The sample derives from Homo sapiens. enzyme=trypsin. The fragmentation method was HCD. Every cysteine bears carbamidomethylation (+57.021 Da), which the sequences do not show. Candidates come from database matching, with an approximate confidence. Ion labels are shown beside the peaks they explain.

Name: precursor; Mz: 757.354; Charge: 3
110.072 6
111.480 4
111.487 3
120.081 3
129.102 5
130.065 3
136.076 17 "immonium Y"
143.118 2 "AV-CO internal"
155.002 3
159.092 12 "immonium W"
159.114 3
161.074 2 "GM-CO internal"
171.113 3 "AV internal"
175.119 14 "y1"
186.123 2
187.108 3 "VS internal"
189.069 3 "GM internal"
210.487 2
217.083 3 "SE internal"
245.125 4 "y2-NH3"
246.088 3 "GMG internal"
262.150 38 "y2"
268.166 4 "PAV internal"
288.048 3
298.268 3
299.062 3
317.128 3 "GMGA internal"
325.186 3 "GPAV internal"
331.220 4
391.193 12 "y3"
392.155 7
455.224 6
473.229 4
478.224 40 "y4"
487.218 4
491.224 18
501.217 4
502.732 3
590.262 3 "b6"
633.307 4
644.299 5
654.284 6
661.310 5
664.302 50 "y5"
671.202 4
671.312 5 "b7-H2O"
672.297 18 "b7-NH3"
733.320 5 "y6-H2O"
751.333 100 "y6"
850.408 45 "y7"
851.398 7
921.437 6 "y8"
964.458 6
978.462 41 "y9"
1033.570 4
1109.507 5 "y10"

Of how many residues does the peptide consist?
Length: 23 residues.

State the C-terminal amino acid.
Arginine, written R.

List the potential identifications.
YSNGPAVSAGSLGMGAVSWSESR - 99%

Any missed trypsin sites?
No site was missed.

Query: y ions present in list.
y1, y2, y3, y4, y5, y6, y7, y8, y9 and y10.

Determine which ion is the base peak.
The identity of the m/z 751.333 peak is y6: the last 6 residues (SWSESR), charge 1+.

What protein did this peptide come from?
Zinc finger protein 219 (ZNF219, Q9P2Y4), residues 29 to 51.